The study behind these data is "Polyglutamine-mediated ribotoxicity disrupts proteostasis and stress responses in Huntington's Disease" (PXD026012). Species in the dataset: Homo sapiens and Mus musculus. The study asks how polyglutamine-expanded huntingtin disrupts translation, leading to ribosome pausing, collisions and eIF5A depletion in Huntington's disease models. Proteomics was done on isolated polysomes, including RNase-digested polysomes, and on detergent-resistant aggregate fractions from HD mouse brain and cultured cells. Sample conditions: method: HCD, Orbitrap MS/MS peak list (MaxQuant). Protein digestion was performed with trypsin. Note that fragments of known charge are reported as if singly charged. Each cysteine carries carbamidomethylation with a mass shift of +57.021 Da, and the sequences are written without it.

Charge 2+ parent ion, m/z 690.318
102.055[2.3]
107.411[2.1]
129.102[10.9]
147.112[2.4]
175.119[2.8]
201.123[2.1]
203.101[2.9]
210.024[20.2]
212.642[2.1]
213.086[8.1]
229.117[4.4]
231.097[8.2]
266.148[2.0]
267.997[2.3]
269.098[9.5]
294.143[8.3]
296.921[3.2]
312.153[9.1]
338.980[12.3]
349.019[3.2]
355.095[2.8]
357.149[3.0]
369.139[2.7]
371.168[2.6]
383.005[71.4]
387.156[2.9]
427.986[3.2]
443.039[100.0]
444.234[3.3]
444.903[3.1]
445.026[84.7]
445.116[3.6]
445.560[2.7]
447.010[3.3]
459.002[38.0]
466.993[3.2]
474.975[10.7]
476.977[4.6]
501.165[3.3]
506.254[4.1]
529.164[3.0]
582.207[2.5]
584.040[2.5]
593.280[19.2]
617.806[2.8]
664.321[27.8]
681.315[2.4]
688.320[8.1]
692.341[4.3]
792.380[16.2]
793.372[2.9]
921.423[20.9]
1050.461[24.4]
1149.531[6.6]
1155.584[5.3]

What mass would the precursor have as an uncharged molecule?
M = (m/z − 1.00728) × 2 = 1378.621 Da.

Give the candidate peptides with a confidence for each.
ETVEEQASTTER (confidence 99%)

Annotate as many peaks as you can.
a1	102.055
y1	175.119
a2	203.101
b2-H2O	213.086
b2	231.097
b3-H2O	312.153
y4	506.254
y5	593.280
y6	664.321
prec-H2O^2+	681.315
y7	792.380
y8	921.423
y9	1050.461
y10	1149.531

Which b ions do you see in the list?
b2.

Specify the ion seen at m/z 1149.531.
m/z 1149.531 represents y10, namely the last 10 residues (VEEQASTTER), charge 1+.

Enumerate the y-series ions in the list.
y1, y4, y5, y6, y7, y8, y9 and y10.

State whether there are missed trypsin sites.
There are none.